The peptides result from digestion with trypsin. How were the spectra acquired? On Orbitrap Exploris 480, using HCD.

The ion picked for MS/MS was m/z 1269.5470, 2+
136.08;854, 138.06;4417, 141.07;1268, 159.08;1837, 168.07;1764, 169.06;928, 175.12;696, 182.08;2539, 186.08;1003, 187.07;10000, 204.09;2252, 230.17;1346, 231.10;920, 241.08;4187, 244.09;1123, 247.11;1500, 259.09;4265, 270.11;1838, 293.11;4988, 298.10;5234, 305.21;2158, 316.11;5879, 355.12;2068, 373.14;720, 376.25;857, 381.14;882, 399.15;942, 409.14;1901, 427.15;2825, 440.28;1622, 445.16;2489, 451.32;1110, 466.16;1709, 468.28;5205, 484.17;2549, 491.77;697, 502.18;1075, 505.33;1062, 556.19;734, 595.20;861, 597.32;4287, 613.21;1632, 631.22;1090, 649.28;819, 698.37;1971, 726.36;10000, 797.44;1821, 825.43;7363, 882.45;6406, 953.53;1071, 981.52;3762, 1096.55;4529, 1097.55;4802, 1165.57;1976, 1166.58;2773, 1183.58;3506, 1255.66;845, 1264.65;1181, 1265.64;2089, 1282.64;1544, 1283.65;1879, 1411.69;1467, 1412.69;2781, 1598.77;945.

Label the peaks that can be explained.
726.36 is b3; 825.43 is b4; 882.45 is b5; 316.11 is EGE internal; 298.10 is EGE-H2O internal; 468.28 is b1; 293.11 is y2-H2O; 1097.55 is b7 13C; 1096.55 is b7; 597.32 is b2; 981.52 is b6; 1183.58 is b8; 1166.58 is b8-H2O 13C; 182.08 is y1; 445.16 is EGEE internal; 305.21 is cleaved tag; 1165.57 is b8-H2O; 698.37 is a3; 1283.65 is b9 13C; 797.44 is a4; 440.28 is a1; 1282.64 is b9; 1411.69 is b10; 1264.65 is b9-H2O; 244.09 is GEG internal; 953.53 is a6; 136.08 is imm. Y; 373.14 is EGEG internal

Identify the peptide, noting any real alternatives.
1. (+304.21)-YEEVGVDSVEGEGEEEGEEY (0.99)